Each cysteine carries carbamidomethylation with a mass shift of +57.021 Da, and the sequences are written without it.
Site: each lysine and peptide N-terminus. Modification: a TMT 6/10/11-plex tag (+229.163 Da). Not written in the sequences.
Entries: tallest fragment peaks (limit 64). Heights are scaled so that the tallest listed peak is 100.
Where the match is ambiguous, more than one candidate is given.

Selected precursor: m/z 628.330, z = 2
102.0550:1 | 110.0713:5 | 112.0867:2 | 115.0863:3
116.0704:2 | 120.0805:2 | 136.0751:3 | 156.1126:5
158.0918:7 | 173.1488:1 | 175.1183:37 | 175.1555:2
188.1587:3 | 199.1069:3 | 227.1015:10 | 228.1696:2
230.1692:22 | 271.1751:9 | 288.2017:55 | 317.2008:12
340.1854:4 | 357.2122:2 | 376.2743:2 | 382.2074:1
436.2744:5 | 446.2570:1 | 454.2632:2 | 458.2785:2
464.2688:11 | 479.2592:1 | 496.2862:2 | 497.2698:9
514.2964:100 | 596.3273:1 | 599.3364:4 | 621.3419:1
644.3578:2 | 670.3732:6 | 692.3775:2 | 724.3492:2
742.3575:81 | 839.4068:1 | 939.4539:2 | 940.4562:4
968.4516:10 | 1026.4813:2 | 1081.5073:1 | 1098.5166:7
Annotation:
* 175.1183 = y1 +R
* 288.2017 = y2 +L
* 514.2964 = y4 +PE
* 939.4539 = y7 +FYD
* 317.2008 = b1 +S
* 464.2688 = b2 +F
* 742.3575 = b4 +YD
* 839.4068 = b5 +P
* 968.4516 = b6 +E
* 158.0918 = y1-NH3
* 271.1751 = y2-NH3
* 496.2862 = y4-H2O
* 497.2698 = y4-NH3
* 446.2570 = b2-H2O
* 724.3492 = b4-H2O
* 436.2744 = a2
* 599.3364 = a3
* 940.4562 = a6
* 199.1069 = int PE-CO
* 227.1015 = int PE
* 340.1854 = int PEL
* 102.0550 = imm(E)
* 112.0867 = imm(R-NH3)
* 120.0805 = imm(F)
* 136.0751 = imm(Y)
* 230.1692 = intact tag
Candidate: SFYDPELR 99%
Modifications: only the fixed ones | Formula: C55[13C]4H87N12[15N]O17 | Intensity explained: 88% | Protein's organism: Nematostella vectensis | Observed mass: 1254.645 Da | Peptide ends: one end was not made by the enzyme

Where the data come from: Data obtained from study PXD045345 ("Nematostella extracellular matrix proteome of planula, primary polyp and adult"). Organism: Nematostella vectensis. The sample: material: decellularized mesoglea (extracellular matrix). Protease: trypsin. The spectra were recorded on Q Exactive.